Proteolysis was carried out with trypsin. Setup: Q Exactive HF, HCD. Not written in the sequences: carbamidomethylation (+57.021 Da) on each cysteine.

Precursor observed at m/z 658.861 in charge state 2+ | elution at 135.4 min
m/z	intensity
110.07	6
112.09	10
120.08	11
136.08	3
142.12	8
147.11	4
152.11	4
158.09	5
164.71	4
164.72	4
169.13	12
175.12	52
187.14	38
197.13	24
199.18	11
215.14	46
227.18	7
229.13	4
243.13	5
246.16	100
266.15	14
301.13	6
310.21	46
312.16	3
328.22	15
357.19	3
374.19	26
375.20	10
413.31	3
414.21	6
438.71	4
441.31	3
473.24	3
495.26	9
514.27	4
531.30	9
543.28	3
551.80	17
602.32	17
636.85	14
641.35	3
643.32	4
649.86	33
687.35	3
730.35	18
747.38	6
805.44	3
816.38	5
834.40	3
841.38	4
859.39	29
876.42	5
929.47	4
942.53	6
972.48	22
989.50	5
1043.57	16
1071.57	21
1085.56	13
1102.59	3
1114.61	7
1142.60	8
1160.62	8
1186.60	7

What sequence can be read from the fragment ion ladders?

Precursor m/z 658.861 at 2+ works out to 1315.707 Da neutral mass.

Reading the y ions from the C-terminus, with water plus a proton (19.018) as the start:
y1 175.12: +156.10 = R
y2 246.16: +71.04 = A
y3 375.20: +129.04 = E
y4 531.30: +156.10 = R
y6 747.38: +216.08 = possibly D + T, or E + S
y7 876.42: +129.04 = E
y8 989.50: +113.08 = L/I
y9 1102.59: +113.09 = L/I
Difference between MH+ and the last y ion: 214.12 = possibly L/I + T

Starting from a proton (1.007), the b series reads from the N-terminus:
b2 215.14: +214.13 = possibly L/I + T
b3 328.22: +113.08 = L/I
b4 441.31: +113.09 = L/I
b ion 942.53: +501.22 = residues not identified by this step
b ion 1071.57: +129.04 = E
b ion 1142.60: +71.03 = A
From the final b ion to the whole peptide (MH+ minus water): 156.10 = R

These singly charged ions give only part of the sequence: (214.13 Da)LLE(216.08 Da)REAR. I and L are not distinguished.

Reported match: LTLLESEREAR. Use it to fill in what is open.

LT weighs 214.132, for the gap of 214.13.
SE weighs 216.075, for the gap of 216.08.
Peptide mass: 1315.710 Da (calculated).

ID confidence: secure
Peak labels:
immonium R-NH3	112.09
y1-NH3+	158.09
y1+	175.12
a2+	187.14
b2-H2O+	197.13
LL-CO internal	199.18
b2+	215.14
LL internal	227.18
y2-NH3+	229.13
LE internal	243.13
y2+	246.16
b3-H2O+	310.21
b3+	328.22
y3-H2O+	357.19
y6++	374.19
y3+	375.20
a4+	413.31
y7++	438.71
b4+	441.31
y8++	495.26
y4-NH3+	514.27
y4+	531.30
y9-NH3++	543.28
y9++	551.80
y10++	602.32
y5-NH3+	643.32
precursor-H2O++	649.86
y6-NH3+	730.35
y6+	747.38
y7-NH3+	859.39
y7+	876.42
b8+	942.53
y8-NH3+	972.48
y8+	989.50
a9+	1043.57
b9+	1071.57
y9-NH3+	1085.56
y9+	1102.59
a10+	1114.61
b10+	1142.60
y10-NH3+	1186.60